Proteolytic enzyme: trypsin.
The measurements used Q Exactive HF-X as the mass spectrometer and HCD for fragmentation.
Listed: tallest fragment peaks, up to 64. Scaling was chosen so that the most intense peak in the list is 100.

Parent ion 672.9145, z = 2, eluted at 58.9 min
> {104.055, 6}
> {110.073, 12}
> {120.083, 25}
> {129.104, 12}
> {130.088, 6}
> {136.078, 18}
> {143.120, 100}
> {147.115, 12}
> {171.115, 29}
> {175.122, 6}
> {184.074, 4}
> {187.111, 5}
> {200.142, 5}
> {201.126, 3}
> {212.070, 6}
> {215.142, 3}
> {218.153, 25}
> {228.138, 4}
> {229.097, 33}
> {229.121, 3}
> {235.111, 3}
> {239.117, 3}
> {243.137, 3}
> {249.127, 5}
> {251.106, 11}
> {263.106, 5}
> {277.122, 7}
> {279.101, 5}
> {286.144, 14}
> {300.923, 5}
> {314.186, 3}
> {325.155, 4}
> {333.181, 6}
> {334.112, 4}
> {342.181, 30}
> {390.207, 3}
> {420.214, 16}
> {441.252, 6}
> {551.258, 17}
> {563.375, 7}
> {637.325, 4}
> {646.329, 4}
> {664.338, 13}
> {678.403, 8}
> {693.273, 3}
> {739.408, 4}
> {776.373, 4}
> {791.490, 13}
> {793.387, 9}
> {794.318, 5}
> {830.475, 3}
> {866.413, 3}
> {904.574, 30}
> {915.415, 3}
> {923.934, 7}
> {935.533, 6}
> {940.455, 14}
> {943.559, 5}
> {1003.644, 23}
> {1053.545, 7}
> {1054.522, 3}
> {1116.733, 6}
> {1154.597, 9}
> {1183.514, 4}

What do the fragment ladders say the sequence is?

The precursor's neutral mass is 1343.814 Da, given m/z 672.9145 and charge 2+.

The y series goes from the C-terminus, and its starting value is water plus a proton (19.018):
y1 175.122: +156.104 = R
y? 563.375: +388.253 = a stretch that the mass alone does not identify
y? 678.403: +115.028 = D
y? 791.490: +113.087 = L/I
y? 904.574: +113.084 = L/I
y? 1003.644: +99.070 = V
y? 1116.733: +113.089 = L/I
Spacing between the final y ion and MH+: 228.09 = a gap, perhaps M + P, or N + N

Here is the b series, read from the N-terminus and starting from a proton (1.007):
b2 229.097: +228.090 = a gap, perhaps M + P, or N + N
b3 342.181: +113.084 = L/I
b4 441.252: +99.071 = V

Putting the steps together: {228.090}LVLLD{388.253}R. This is not a full sequence. L = Leu or Ile.

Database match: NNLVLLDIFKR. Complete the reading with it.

The gap of 228.090 is NN, calculated 228.086.
The gap of 388.253 is IFK, calculated 388.247.
Whole peptide: calculated 1343.793 Da, measured 1343.814.

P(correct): 0.99
Annotated peaks:
y1 175.122
y4 563.375
y5 678.403
y6 791.490
y7 904.574
y8 1003.644
y9 1116.733
b2 229.097
b3 342.181
b4 441.252
b2-NH3 212.070
b3-NH3 325.155
a3 314.186
F immonium 120.083
Another precursor seems to contribute: GLDYYNHTIFEIMSDAK [z=3] - y1 147.115, b2 171.115, y2 218.153, b3 286.144, y3 333.181, y4 420.214, y5 551.258, y7 793.387, y8 940.455, y9 1053.545, y10 1154.597